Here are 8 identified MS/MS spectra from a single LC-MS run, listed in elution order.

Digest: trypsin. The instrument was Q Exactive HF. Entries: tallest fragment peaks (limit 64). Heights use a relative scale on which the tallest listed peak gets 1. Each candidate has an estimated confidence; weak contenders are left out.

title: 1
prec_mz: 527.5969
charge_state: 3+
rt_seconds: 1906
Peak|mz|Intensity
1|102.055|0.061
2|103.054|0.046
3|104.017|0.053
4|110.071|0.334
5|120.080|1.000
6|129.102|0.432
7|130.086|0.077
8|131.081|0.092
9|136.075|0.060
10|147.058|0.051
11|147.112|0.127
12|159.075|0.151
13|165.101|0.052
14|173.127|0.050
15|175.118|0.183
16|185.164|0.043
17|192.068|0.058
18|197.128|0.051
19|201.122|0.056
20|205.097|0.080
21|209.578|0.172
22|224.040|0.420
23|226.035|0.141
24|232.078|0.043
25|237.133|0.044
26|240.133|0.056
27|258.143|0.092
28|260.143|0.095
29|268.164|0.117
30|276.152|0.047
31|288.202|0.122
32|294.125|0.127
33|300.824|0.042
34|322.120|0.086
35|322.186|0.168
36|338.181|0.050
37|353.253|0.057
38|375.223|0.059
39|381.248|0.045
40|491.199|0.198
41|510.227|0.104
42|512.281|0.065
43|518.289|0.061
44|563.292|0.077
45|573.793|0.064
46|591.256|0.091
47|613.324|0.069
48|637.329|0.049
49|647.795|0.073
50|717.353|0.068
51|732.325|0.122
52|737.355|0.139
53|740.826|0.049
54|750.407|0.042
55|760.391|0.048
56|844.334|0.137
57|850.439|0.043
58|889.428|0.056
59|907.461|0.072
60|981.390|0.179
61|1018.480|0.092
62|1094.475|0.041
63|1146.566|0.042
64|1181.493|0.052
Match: FC[+71.0371]IKEEFTHVEK (confidence 90%)
Observed mass: 1579.769 Da
Fragment ions: 102.06 [E immonium]; 110.07 [H immonium]; 120.08 [F immonium]; 129.10 [y1-18]; 130.09 [y1-17]; 147.11 [y1]; 258.14 [y2-18]; 276.15 [y2]; 294.13 [a2]; 322.12 [b2]; 338.18 [internal THV]; 375.22 [y3]; 512.28 [y4]; 563.29 [b4]; 573.79 [y9^2+]; 613.32 [y5]; 717.35 [y11^2+]; 760.39 [y6]; 889.43 [y7]; 1018.48 [y8]; 1146.57 [y9]

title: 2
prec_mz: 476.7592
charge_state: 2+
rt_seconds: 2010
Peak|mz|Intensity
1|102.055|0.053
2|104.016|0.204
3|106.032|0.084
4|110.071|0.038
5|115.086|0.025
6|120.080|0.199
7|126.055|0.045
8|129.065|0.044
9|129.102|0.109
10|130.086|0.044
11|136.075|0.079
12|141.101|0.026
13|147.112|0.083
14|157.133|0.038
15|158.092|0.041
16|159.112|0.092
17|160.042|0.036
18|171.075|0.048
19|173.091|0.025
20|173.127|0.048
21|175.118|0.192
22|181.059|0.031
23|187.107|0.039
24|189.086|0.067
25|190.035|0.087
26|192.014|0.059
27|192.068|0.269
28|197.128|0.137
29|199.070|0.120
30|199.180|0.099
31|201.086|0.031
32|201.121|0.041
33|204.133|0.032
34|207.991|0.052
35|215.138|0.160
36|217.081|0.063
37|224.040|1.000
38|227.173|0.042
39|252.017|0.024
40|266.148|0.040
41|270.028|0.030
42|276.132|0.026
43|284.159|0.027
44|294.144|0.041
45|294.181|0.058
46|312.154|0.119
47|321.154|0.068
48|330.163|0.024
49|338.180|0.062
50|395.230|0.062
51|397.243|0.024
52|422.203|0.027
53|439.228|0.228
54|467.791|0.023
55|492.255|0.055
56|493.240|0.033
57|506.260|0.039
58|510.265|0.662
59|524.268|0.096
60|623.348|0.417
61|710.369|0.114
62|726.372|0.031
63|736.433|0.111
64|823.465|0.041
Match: ESLLATYR (confidence 99%)
Backbone bonds with an ion: 7 of 7 | Observed mass: 951.504 Da
Fragment ions: 102.06 [a1]; 136.08 [Y immonium]; 158.09 [y1-17]; 175.12 [y1]; 189.09 [a2]; 199.07 [b2-18]; 217.08 [b2]; 312.15 [b3-18]; 321.15 [y2-17]; 330.16 [b3]; 338.18 [y2]; 422.20 [y3-17]; 439.23 [y3]; 492.26 [y4-18]; 493.24 [y4-17]; 510.27 [y4]; 623.35 [y5]; 736.43 [y6]; 823.47 [y7]

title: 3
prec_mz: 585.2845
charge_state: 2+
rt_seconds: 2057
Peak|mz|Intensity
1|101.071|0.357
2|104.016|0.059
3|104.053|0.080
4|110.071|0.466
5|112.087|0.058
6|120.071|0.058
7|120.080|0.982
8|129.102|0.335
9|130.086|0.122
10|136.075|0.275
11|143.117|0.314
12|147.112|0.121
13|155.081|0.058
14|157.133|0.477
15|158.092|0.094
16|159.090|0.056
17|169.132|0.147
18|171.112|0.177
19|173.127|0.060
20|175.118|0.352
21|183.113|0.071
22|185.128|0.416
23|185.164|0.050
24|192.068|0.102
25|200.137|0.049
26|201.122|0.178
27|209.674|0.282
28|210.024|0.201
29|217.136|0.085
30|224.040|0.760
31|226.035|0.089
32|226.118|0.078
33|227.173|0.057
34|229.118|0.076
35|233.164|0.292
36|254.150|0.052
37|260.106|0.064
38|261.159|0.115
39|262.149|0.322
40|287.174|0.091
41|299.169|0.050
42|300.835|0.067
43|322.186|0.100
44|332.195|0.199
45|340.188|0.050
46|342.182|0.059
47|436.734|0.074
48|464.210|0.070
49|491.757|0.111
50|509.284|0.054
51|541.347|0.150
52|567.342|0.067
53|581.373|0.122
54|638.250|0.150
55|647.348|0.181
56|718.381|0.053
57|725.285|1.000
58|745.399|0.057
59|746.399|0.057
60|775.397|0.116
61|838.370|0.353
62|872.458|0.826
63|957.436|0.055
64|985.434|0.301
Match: ALFISC[+71.0371]SDSR (confidence 90%)
Observed mass: 1168.554 Da
Fragment ions: 112.09 [R-17 immonium]; 120.08 [F immonium]; 157.13 [a2]; 158.09 [y1-17]; 175.12 [y1]; 185.13 [b2]; 262.15 [y2]; 332.20 [b3]; 464.21 [y4]; 638.25 [y5]; 725.29 [y6]; 838.37 [y7]; 985.43 [y8]
Looks chimeric with: GLQPGAPVEFR, charge 2, m/z 585.82; its peaks: 171.11 [b2]; 299.17 [b3]; 322.19 [y2]; 647.35 [y5]; 718.38 [y6]; 872.46 [y8]

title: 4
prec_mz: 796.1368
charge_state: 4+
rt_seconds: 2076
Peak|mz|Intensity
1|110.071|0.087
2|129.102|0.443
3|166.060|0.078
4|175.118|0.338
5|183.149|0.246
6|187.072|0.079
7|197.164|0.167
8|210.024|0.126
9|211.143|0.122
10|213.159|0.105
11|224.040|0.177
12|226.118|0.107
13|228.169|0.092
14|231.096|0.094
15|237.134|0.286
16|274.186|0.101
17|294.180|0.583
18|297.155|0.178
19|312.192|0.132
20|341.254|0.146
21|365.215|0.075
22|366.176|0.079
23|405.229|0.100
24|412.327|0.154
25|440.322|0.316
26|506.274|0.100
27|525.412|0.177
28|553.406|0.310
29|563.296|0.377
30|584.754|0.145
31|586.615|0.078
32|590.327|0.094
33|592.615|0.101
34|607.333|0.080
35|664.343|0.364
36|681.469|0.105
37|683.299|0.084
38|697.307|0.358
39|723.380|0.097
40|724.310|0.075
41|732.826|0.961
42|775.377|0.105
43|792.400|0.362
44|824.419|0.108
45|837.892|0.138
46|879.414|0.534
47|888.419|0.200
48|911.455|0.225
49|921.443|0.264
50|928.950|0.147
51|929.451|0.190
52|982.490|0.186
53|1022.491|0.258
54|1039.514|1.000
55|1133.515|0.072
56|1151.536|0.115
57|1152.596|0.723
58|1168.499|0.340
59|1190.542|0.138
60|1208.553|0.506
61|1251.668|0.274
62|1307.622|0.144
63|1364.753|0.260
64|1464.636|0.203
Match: VHEQTYSHGEPQAPLTVVGETEQTGTMVR (confidence 99%)
Backbone bonds with an ion: 19 of 28 | Observed mass: 3180.518 Da
Fragment ions: 110.07 [H immonium]; 175.12 [y1]; 183.15 [internal PL-28]; 187.07 [internal GE]; 211.14 [internal PL]; 226.12 [internal PQ]; 231.10 [internal ET]; 237.13 [b2]; 274.19 [y2]; 294.18 [internal PLT-18]; 297.16 [internal PQA]; 312.19 [internal PLT]; 366.18 [b3]; 405.23 [y3]; 506.27 [y4]; 563.30 [y5]; 584.75 [b10^2+]; 592.62 [b16^3+]; 664.34 [y6]; 697.31 [b12^2+]; 724.31 [b13-17^2+]; 732.83 [b13^2+]; 775.38 [y7-17]; 792.40 [y7]; 837.89 [b15^2+]; 879.41 [b16-18^2+]; 888.42 [b16^2+]; 921.44 [y8]; 928.95 [b17-18^2+]; 929.45 [b17-18^2+ M+1]; 1022.49 [y9]; 1133.52 [y10-18]; 1151.54 [y10]; 1168.50 [b10]; 1190.54 [y11-18]; 1208.55 [y11]; 1307.62 [y12]; 1464.64 [b13]

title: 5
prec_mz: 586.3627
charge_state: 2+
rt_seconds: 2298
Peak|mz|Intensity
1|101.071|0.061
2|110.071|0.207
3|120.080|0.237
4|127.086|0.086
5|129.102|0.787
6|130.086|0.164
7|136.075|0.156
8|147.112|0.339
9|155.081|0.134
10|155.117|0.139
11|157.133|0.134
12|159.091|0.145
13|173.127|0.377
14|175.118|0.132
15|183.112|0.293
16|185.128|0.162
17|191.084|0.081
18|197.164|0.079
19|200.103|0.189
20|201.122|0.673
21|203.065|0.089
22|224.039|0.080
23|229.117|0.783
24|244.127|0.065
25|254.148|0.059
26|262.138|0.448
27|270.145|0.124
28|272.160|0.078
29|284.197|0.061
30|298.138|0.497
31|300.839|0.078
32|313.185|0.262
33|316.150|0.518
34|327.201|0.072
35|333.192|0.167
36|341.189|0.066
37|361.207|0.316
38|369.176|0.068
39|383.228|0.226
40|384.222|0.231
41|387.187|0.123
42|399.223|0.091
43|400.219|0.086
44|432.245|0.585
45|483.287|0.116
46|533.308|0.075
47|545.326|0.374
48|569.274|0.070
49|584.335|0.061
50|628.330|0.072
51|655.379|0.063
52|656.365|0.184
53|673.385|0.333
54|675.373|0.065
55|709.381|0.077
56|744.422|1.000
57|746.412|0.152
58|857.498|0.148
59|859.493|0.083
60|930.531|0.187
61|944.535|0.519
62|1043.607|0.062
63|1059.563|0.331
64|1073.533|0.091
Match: KLAIAAASIWK (confidence 90%)
Backbone bonds with an ion: 8 of 10 | Observed mass: 1170.711 Da
Fragment ions: 129.10 [y1-18]; 130.09 [y1-17]; 147.11 [y1]; 159.09 [W immonium]; 333.19 [y2]; 533.31 [y4]; 675.37 [y6]; 746.41 [y7]; 859.49 [y8]; 930.53 [y9]; 1043.61 [y10]
Looks chimeric with: LDSLAQIAVDK, charge 2, m/z 586.83; its peaks: 229.12 [b2]; 262.14 [y2]; 316.15 [b3]; 361.21 [y3]; 545.33 [y5]; 673.39 [y6]; 744.42 [y7]; 857.50 [y8]; 944.54 [y9]; 1059.56 [y10]

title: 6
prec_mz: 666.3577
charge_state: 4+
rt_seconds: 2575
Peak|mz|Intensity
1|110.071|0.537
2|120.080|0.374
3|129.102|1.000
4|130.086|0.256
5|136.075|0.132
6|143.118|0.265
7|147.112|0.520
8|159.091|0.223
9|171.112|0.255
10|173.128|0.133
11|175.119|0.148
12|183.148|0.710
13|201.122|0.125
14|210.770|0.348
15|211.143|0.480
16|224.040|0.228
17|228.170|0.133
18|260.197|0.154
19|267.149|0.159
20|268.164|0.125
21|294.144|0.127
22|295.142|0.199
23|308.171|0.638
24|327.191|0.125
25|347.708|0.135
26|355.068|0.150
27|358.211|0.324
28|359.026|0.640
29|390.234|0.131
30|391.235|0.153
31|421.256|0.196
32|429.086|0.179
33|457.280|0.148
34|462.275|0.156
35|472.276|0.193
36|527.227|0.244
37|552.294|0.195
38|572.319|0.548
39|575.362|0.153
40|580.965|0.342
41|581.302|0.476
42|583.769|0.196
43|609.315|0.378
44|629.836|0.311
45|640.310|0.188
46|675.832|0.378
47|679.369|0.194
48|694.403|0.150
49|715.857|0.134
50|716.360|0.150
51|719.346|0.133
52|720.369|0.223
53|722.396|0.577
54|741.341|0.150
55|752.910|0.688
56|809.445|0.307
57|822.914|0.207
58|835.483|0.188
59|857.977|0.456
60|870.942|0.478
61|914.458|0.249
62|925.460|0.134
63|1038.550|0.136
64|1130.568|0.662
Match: AVHIMGLLSPGGVHSHDEHILAMIK (confidence 99%)
Backbone bonds with an ion: 13 of 24 | Observed mass: 2661.402 Da
Fragment ions: 110.07 [H immonium]; 129.10 [y1-18]; 130.09 [y1-17]; 143.12 [a2]; 147.11 [y1]; 171.11 [b2]; 260.20 [y2]; 308.17 [b3]; 391.24 [y3]; 421.26 [b4]; 462.28 [y4]; 552.29 [b5]; 580.97 [y16^3+]; 581.30 [y16^3+ M+1]; 609.32 [b6]; 694.40 [a7]; 715.86 [y12^2+]; 716.36 [y12^2+ M+1]; 722.40 [b7]; 835.48 [b8]; 870.94 [y16^2+]; 914.46 [y17^2+]

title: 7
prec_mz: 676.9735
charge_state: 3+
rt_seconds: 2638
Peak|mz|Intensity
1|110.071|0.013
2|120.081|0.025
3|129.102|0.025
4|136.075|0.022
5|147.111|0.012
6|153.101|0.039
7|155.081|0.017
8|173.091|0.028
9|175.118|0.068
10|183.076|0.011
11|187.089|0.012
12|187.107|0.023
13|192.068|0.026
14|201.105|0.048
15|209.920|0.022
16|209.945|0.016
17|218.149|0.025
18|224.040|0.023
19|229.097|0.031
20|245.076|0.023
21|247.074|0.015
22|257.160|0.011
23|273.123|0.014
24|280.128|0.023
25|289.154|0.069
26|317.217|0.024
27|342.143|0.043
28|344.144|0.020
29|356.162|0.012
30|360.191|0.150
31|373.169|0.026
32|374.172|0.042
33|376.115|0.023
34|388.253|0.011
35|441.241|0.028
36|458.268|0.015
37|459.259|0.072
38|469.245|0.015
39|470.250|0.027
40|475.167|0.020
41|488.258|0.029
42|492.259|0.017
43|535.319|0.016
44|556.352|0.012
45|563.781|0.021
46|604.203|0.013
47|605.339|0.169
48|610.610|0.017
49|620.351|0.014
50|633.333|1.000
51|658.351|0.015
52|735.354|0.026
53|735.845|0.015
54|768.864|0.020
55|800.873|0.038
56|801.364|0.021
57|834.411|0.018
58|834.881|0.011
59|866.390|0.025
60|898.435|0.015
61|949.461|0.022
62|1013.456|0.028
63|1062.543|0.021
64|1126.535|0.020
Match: EAPMMDEVLDYDKVM[+15.9949]AR (confidence 90%)
Backbone bonds with an ion: 9 of 16 | Observed mass: 2027.899 Da
Fragment ions: 136.08 [Y immonium]; 173.09 [a2]; 175.12 [y1]; 183.08 [b2-18]; 280.13 [b3-18]; 492.26 [y4]; 556.35 [y5-64]; 563.78 [y9^2+]; 620.35 [y5]; 735.35 [y12^2+]; 768.86 [y13-64^2+]; 800.87 [y13^2+]; 866.39 [y14^2+]; 898.44 [y7]; 1013.46 [y8]; 1126.54 [y9]

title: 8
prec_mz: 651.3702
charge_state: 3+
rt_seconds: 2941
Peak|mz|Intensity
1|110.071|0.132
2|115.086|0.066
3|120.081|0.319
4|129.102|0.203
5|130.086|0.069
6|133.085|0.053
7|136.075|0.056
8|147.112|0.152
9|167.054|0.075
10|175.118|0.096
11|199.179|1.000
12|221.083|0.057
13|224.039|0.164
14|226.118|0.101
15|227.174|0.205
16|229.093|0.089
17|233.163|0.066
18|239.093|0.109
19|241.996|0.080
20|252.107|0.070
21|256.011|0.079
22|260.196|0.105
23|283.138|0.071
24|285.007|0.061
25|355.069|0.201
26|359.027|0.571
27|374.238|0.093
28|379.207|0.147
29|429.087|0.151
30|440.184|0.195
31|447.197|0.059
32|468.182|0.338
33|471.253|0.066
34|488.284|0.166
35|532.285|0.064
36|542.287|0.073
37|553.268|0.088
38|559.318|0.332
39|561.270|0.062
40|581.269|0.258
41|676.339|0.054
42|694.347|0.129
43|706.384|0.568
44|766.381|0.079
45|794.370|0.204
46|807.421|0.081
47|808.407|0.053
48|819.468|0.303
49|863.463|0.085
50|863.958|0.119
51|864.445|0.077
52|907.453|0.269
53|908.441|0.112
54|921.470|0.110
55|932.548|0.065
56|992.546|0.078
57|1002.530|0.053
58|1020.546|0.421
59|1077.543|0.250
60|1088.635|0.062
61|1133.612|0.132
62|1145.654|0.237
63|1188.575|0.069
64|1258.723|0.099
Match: LITDNHIGGVILFANNLK (confidence 99%)
Backbone bonds with an ion: 13 of 17 | Observed mass: 1951.089 Da
Fragment ions: 110.07 [H immonium]; 120.08 [F immonium]; 129.10 [y1-18]; 130.09 [y1-17]; 147.11 [y1]; 199.18 [a2]; 227.17 [b2]; 229.09 [internal NN]; 252.11 [internal NH]; 260.20 [y2]; 374.24 [y3]; 447.20 [internal FANN]; 468.18 [internal TDNH]; 471.25 [y4-17]; 488.28 [y4]; 542.29 [y5-17]; 559.32 [y5]; 676.34 [b6-18]; 694.35 [b6]; 706.38 [y6]; 807.42 [b7]; 819.47 [y7]; 863.46 [y16^2+]; 863.96 [y16^2+ M+1]; 864.45 [b8]; 921.47 [b9]; 932.55 [y8]; 992.55 [a10]; 1002.53 [b10-18]; 1020.55 [b10]; 1088.64 [y10]; 1133.61 [b11]; 1145.65 [y11]; 1258.72 [y12]